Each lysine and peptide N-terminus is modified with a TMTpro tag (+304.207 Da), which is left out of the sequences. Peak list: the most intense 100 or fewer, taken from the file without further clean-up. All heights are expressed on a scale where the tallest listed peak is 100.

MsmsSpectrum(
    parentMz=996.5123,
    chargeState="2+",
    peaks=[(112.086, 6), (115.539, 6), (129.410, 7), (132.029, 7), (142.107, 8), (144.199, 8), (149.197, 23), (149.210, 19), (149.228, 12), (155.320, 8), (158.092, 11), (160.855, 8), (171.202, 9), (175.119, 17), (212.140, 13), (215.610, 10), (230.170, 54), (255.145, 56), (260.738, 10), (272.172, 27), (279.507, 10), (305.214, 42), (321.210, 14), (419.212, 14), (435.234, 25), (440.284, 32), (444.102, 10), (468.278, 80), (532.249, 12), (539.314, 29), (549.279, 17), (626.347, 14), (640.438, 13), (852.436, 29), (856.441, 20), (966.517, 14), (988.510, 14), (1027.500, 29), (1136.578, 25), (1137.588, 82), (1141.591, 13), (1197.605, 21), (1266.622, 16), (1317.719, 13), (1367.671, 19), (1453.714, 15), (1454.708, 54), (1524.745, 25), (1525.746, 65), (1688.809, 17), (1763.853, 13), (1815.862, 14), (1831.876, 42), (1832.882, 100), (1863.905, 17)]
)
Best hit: YASTEGNIGFVNYPR
Certainty: 0.99
Modified residues: only the fixed ones
Formula: C84[13C]7H135N21[15N]2O27
Theoretical neutral mass: 1991.0073 Da
Error: +1.4 ppm
Share of listed intensity explained: 41%
Cleavages seen: 11 of 14
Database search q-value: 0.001
Protein match: Long-chain fatty acid transport protein 2 (Slc27a2, O35488)
Ions assigned: 175.119 = y1 +R; 272.172 = y2 +P; 435.234 = y3 +Y; 549.279 = y4 +N; 852.436 = y7 +GFV; 1136.578 = y10 +GNI; 1453.714 = y13 +STE; 1524.745 = y14 +A; 468.278 = b1 +Y; 539.314 = b2 +A; 626.347 = b3 +S; 856.441 = b5 +TE; 1027.500 = b7 +GN; 1197.605 = b9 +IG; 158.092 = y1-NH3; 255.145 = y2-NH3; 532.249 = y4-NH3; 440.284 = a1; 112.086 = immonium R-NH3; 305.214 = cleaved tag

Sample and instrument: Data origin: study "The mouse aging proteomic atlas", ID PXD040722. Sample organism: Mus musculus. Sample details: strain: C57BL/6J; genotype: wild type; mixed in run: ages 6, 15, 24 and 30 months. Proteins were digested with trypsin. Recorded on Orbitrap Fusion Lumos.